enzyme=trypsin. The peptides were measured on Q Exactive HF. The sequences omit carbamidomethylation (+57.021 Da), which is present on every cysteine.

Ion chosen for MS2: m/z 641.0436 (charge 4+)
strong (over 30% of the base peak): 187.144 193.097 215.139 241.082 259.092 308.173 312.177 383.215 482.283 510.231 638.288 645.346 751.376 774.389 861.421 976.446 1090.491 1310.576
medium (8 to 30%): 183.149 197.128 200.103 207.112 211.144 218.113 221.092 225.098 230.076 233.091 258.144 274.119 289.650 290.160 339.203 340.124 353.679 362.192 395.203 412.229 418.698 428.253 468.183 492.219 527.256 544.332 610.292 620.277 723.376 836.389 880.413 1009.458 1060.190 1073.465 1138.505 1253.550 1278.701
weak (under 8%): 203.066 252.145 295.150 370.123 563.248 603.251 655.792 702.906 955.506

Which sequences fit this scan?
* GLHSDQIEEELGYNDSEYVAHR (near certain)

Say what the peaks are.
* 193.097 = int GY-CO
* 203.066 = int SD
* 221.092 = int GY
* 225.098 = int HS
* 230.076 = int ND
* 241.082 = int EE-H2O
* 259.092 = int EE
* 290.160 = b3-H2O
* 295.150 = y2-NH3
* 308.173 = b3
* 312.177 = y2
* 340.124 = int HSD
* 383.215 = y3
* 395.203 = b4
* 468.183 = int HSDQ
* 482.283 = y4
* 492.219 = b5-H2O
* 510.231 = b5
* 610.292 = a6
* 620.277 = b6-H2O
* 638.288 = b6
* 645.346 = y5
* 655.792 = y11++
* 723.376 = a7
* 751.376 = b7
* 774.389 = y6
* 861.421 = y7
* 880.413 = b8
* 976.446 = y8
* 1009.458 = b9
* 1073.465 = y9-NH3
* 1090.491 = y9
* 1138.505 = b10
* 1253.550 = y10
* 1310.576 = y11

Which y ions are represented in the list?
y2, y3, y4, y5, y6, y7, y8, y9, y10 and y11.

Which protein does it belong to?
Glutamate 5-kinase (PRO1, P32264), residues 399 to 420.

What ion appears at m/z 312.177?
What appears at m/z 312.177 is y2, namely the last 2 residues (HR), charge 1+.